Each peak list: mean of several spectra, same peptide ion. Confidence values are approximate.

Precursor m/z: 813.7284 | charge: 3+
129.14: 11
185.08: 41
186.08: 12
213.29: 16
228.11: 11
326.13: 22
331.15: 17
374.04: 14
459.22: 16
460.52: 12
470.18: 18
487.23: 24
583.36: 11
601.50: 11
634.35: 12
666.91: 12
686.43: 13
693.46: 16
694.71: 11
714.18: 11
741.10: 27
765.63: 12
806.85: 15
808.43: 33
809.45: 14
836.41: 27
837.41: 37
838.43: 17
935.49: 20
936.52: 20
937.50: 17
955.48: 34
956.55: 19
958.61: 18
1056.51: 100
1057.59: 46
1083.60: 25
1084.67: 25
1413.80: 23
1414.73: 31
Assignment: SGDNIILNMPN(+0.98)NVTFDSSSATLK, low, 45%; or SGDNIILNMPNN(+0.98)VTFDSSSATLK, low, 40%; or anything else, very low, 15%
The peaks do not settle the modification site.
Source protein: Probable lipoprotein YiaD (yiaD, P37665) | Location: 102-124 | Protein's organism: Escherichia coli
Interpreted peaks for the first candidate: 693.46: y7; 808.43: y8; 955.48: y9; 1056.51: y10; 806.85: y15 2+; 374.04: b4; 487.23: b5; 958.61: b9; 129.14: y1-H2O; 470.18: b5-NH3; 583.36: b6-NH3; 459.22: a5; 956.55: y9 13C; 1057.59: y10 13C

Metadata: Origin (species): Escherichia coli. Fragmentation by HCD. The fragment scans are low resolution (about ±0.5 m/z).